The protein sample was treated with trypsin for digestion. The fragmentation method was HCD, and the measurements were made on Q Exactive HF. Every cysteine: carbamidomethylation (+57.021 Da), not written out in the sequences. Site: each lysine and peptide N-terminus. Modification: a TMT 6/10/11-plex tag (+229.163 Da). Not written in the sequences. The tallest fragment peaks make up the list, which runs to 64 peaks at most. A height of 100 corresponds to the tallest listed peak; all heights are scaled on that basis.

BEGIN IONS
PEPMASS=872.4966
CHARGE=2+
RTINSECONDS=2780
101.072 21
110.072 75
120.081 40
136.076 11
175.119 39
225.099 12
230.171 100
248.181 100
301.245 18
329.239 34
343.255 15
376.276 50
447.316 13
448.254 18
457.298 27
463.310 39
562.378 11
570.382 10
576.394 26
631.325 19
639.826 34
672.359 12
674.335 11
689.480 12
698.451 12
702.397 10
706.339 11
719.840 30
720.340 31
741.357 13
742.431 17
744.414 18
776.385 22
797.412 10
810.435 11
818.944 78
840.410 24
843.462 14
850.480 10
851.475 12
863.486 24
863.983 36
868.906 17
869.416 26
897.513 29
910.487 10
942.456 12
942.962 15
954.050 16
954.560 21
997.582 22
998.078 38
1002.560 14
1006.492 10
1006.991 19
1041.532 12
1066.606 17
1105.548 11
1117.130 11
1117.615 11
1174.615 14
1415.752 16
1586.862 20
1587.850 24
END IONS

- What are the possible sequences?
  {"VQIQLENLESSVR": "99%"}

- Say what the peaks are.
  y1 (175.119) | y4 (448.254) | y10 (1174.615) | y12 (1415.752) | b1 (329.239) | b2 (457.298) | b3 (570.382) | a1 (301.245) | p-18^2 (863.486) | p-17^2 (863.983) | imm(Q) (101.072) | intact tag (230.171)
Likely interfering peptide: SGDAAIVDM(+15.99)VPGKPM(+15.99)CVESFSDYPPLGR (4+, m/z 872.19): b5 (631.325) | y6 (702.397) | b6 (744.414) | b9 (1105.548)